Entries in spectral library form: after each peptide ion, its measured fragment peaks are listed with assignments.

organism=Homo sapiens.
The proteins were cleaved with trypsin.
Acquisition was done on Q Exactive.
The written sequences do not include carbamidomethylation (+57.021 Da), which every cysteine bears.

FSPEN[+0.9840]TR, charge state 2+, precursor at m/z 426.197
141.102|7%
147.112|2%
157.133|6%
158.092|7% y1-NH3+
162.091|25%
173.128|1%
175.118|31% y1+
187.143|5%
199.107|6%
201.122|2%
207.112|63% a2+
233.163|3%
235.107|22% b2+
246.155|7%
276.166|100% y2+
309.147|11% y5++
342.128|16% internal PEN[+0.9840]
391.192|15% y3+
520.235|32% y4+
585.308|16%
617.287|69% y5+
704.319|10% y6+
Confidence in the match: 0.99